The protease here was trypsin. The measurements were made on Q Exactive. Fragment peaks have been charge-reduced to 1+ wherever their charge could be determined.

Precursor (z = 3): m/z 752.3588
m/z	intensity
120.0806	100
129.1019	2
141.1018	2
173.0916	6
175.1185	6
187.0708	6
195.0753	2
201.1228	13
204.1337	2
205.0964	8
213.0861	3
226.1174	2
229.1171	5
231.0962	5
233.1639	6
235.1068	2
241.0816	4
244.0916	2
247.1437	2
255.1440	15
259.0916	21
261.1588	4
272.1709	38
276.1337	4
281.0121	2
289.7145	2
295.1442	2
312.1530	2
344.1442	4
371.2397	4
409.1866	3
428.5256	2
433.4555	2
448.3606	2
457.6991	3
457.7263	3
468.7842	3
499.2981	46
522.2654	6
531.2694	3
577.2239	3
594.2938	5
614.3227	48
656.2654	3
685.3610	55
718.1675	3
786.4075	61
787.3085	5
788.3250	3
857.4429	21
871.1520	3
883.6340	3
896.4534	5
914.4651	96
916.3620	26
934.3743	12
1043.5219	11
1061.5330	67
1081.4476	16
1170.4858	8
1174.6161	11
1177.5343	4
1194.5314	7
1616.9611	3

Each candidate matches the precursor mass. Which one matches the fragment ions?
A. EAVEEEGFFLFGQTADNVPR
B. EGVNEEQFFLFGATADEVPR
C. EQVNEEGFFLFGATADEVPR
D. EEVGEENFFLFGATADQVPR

Answer: D, EEVGEENFFLFGATADQVPR. Compare the matched b and y ions: 3 for A, 4 for B, 3 for C and 17 for D.

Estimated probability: 99%
Identified fragments: Imm-F = 120.0806, y9 = 914.4651, y10 = 1061.5330, y7 = 786.4075, y6 = 685.3610, y5 = 614.3227, y4 = 499.2981, y2 = 272.1709, b8-18 = 916.3620, b2 = 259.0916, y8 = 857.4429, b9 = 1081.4476, y2-17 = 255.1440, int EV-28 = 201.1228, b8 = 934.3743, y11 = 1174.6161, y10-18 = 1043.5219, int FG = 205.0964, b10 = 1194.5314, int AT = 173.0916, int GE = 187.0708, y1 = 175.1185, int FL-28 = 233.1639, y10-18(2+) = 522.2654, y9-18 = 896.4534, b7 = 787.3085, int EV = 229.1171, a2 = 231.0962, y3 = 371.2397, b2-18 = 241.0816, int FGA = 276.1337, int FL = 261.1588, y10(2+) = 531.2694, int NFF = 409.1866, int EN = 244.0916, int FF = 295.1442